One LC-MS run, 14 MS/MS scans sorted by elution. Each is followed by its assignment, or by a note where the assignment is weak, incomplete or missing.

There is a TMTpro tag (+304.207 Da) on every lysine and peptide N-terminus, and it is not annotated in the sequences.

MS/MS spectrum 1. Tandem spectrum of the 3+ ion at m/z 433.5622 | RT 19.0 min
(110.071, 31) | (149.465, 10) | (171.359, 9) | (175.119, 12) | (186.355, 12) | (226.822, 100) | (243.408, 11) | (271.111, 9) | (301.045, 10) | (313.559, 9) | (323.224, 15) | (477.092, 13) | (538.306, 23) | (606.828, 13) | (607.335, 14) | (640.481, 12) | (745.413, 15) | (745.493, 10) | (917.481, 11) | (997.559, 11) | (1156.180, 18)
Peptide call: none found

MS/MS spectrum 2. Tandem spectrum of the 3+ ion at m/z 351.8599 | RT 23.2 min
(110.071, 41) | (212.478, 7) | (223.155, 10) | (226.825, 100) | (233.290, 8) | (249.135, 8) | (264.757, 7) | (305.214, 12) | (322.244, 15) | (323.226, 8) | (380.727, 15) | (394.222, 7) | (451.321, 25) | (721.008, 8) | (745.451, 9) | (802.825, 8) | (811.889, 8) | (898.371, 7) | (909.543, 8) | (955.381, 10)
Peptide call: unidentified

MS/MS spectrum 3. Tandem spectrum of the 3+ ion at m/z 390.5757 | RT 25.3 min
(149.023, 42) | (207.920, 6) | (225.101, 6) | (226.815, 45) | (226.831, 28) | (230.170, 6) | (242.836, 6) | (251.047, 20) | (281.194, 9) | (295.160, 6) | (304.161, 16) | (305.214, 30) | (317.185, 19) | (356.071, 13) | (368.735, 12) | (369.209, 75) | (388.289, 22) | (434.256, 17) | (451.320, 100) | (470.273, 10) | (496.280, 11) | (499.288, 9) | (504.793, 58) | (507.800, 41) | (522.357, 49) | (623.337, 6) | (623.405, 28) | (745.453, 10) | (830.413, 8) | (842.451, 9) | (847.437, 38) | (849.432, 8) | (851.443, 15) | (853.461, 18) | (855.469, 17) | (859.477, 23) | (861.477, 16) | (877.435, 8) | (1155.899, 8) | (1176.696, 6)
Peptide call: no confident match

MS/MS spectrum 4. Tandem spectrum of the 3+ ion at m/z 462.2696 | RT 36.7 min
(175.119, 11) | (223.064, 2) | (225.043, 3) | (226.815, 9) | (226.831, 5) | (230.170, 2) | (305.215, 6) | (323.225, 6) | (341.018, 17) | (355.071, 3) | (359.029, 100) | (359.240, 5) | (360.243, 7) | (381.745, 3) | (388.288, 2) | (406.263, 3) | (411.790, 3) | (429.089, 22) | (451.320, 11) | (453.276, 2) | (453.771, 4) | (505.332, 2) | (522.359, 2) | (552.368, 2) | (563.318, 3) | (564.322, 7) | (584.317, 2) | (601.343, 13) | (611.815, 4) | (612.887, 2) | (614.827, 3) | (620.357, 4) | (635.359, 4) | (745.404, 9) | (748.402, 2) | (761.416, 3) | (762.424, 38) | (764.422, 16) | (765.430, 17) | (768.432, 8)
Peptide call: no reliable match

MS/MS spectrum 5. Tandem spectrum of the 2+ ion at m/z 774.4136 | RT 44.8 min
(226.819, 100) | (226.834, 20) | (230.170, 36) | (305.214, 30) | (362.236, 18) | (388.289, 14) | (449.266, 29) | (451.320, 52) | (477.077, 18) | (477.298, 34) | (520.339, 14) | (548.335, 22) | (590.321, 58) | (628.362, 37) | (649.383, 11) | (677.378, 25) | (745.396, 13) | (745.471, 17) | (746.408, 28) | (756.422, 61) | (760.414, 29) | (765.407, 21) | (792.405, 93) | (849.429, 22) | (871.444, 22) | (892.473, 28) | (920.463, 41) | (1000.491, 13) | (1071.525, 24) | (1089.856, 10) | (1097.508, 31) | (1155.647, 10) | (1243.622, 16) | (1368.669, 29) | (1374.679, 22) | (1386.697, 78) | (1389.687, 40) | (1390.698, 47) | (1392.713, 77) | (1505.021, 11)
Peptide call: none found

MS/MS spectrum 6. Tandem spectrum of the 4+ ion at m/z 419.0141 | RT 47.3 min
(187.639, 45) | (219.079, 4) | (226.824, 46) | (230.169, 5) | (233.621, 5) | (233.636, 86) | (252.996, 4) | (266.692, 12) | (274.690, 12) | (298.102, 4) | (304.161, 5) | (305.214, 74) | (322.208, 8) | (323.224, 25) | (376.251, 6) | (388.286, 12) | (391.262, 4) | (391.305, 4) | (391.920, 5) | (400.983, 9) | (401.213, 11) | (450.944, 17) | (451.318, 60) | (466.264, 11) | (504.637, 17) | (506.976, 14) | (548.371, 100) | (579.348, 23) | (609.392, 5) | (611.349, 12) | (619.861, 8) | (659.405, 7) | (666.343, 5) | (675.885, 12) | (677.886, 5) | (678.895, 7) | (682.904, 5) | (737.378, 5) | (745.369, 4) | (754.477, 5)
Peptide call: unassigned

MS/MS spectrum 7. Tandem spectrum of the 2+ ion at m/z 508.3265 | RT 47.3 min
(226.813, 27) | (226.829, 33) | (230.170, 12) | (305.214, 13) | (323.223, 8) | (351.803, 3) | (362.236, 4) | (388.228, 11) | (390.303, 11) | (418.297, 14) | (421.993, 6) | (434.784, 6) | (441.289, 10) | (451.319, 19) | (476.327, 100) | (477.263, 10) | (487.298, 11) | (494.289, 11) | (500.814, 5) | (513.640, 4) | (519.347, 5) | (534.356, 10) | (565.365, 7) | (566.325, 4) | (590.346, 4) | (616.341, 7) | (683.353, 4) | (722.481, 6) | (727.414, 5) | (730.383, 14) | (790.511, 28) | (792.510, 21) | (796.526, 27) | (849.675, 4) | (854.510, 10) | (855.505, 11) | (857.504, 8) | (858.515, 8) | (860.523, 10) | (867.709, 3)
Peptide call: unassigned

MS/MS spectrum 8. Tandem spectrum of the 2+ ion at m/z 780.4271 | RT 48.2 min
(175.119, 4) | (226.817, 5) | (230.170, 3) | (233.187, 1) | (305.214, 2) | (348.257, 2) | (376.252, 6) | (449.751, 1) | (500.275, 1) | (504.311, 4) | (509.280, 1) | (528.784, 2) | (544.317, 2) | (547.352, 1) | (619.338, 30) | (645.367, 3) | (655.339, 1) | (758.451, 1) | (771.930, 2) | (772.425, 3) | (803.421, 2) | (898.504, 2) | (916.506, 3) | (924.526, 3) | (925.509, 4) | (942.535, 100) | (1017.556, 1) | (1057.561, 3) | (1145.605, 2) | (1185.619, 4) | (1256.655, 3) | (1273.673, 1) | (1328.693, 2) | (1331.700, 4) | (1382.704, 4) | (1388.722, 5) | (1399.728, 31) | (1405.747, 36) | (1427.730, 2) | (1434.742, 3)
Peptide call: no peptide assigned

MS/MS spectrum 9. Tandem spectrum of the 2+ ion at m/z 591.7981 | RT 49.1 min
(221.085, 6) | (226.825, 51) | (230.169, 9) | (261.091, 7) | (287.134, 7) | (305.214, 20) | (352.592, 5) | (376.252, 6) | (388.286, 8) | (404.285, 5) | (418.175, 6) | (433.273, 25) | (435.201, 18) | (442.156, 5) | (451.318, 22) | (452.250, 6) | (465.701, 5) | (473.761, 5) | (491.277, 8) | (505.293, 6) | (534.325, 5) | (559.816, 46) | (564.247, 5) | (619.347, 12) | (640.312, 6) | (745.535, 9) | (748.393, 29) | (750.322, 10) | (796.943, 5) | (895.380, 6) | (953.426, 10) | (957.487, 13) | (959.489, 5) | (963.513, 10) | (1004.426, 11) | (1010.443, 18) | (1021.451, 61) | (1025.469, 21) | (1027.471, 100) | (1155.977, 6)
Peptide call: unassigned

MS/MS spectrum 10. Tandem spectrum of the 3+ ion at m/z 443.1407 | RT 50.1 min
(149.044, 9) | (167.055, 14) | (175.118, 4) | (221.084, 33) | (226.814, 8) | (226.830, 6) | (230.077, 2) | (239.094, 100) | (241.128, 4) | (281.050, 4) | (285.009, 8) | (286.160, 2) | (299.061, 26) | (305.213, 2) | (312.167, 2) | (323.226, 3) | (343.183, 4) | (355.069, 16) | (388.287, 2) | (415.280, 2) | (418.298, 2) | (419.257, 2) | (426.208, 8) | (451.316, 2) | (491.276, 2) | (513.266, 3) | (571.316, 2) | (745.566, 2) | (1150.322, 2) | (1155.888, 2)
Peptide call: no confident match

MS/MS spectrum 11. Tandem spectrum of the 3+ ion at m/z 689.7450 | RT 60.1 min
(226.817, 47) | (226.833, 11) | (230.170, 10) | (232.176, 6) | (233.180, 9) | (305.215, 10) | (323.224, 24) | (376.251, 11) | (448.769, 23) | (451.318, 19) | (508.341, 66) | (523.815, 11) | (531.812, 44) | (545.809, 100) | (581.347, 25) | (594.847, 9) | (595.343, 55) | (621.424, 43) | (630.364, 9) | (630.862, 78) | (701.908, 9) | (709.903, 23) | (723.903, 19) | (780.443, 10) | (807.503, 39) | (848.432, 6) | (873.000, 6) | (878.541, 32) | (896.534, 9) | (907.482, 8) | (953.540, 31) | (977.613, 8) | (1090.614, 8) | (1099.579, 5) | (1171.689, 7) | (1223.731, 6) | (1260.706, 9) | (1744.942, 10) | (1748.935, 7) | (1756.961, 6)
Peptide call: none found

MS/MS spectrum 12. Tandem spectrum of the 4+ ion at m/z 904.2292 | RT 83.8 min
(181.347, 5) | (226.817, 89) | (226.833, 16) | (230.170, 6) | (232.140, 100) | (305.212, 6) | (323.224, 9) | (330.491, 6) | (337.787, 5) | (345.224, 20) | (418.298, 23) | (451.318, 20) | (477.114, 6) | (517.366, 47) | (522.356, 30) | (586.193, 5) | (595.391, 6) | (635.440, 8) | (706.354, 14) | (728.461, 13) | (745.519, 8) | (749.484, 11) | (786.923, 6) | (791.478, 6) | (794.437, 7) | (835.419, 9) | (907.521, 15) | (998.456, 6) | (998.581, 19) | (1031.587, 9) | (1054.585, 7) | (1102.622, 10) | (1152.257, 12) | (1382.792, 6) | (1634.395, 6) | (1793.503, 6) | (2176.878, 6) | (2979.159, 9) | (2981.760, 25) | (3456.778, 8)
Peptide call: unassigned

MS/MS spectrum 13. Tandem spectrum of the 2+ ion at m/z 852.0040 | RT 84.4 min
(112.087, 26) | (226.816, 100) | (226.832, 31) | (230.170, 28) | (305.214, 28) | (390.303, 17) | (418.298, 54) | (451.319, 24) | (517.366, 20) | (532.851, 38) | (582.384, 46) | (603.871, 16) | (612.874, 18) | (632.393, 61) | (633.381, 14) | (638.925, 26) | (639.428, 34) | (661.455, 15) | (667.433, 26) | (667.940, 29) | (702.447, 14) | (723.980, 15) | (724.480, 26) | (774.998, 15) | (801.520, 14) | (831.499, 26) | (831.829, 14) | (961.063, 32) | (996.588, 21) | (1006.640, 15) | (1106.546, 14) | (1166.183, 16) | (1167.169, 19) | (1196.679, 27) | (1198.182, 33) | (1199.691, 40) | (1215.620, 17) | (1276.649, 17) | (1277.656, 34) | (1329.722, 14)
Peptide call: no peptide assigned

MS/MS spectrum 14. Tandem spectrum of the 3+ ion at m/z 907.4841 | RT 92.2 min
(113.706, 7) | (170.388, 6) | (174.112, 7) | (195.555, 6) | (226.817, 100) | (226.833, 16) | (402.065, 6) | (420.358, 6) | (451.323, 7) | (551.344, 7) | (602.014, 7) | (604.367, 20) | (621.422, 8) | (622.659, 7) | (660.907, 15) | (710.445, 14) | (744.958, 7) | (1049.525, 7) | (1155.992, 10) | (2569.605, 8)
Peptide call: not identified

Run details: Sample species: Bdellovibrio bacteriovorus HD100. Sample details: strain: HD100 and K-12 MG1655; material: cell pellet; genotype: wild type; medium: Ca/HEPES buffer. Digestion enzyme: trypsin. Measurements were performed with Orbitrap Fusion Lumos as the instrument.